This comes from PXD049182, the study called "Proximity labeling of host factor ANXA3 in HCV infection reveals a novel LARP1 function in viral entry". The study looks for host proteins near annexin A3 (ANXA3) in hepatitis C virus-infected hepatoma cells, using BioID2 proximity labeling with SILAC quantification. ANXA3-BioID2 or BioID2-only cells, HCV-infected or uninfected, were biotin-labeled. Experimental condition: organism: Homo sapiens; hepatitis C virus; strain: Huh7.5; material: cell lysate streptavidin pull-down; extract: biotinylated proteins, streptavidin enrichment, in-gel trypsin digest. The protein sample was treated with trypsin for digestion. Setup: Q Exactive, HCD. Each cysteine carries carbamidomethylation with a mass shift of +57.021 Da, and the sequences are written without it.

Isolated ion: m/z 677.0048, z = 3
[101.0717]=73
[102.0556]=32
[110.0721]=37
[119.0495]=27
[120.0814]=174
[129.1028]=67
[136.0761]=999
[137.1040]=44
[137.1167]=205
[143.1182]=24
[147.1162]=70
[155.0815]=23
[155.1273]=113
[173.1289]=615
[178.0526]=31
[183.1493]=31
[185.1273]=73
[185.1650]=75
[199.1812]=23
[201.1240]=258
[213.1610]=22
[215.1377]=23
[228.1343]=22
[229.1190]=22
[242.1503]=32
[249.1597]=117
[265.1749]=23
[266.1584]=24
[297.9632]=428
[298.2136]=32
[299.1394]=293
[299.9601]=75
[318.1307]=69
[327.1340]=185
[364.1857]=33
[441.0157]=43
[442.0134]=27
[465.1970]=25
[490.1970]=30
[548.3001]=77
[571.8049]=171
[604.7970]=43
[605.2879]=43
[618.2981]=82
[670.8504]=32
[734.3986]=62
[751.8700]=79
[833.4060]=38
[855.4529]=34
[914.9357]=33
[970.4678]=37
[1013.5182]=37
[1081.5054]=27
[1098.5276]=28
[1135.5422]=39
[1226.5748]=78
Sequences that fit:
1) SLYYYIQQDTK[Label:13C(6)15N(2)]GDYQK[Label:13C(6)15N(2)] - 0.99
PTMs: a heavy SILAC label on K11 and a heavy SILAC label on K16
Molecular formula: C80[13C]12H133N17[15N]4O30
Monoisotopic mass: 2027.9811 Da
Bonds covered: 9 of 15
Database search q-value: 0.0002
Residues whose order the peaks leave open: S1-L2, Y5-I6, T10-K11, G12-Q15
Peak identities:
[101.0717]=73 imm Q
[102.0556]=32 unknown
[110.0721]=37 unknown
[119.0495]=27 unknown
[120.0814]=174 unknown
[129.1028]=67 unknown
[136.0761]=999 imm Y
[137.1040]=44 unknown
[137.1167]=205 y1-18
[143.1182]=24 unknown
[147.1162]=70 unknown
[155.0815]=23 unknown
[155.1273]=113 y1
[173.1289]=615 a2
[178.0526]=31 unknown
[183.1493]=31 unknown
[185.1273]=73 unknown
[185.1650]=75 unknown
[199.1812]=23 unknown
[201.1240]=258 b2
[213.1610]=22 unknown
[215.1377]=23 unknown
[228.1343]=22 unknown
[229.1190]=22 unknown
[242.1503]=32 internal-IQ
[249.1597]=117 unknown
[265.1749]=23 y2-18
[266.1584]=24 y2-17
[297.9632]=428 unknown
[298.2136]=32 unknown
[299.1394]=293 internal-YY-28
[299.9601]=75 unknown
[318.1307]=69 unknown
[327.1340]=185 internal-YY
[364.1857]=33 b3
[441.0157]=43 unknown
[442.0134]=27 unknown
[465.1970]=25 unknown
[490.1970]=30 internal-YYY
[548.3001]=77 unknown
[571.8049]=171 unknown
[604.7970]=43 y10-18^2+
[605.2879]=43 y10-17^2+
[618.2981]=82 y5
[670.8504]=32 unknown
[734.3986]=62 unknown
[751.8700]=79 y12^2+
[833.4060]=38 y13^2+
[855.4529]=34 y7
[914.9357]=33 y14^2+
[970.4678]=37 y8
[1013.5182]=37 unknown
[1081.5054]=27 y9-17
[1098.5276]=28 y9
[1135.5422]=39 unknown
[1226.5748]=78 y10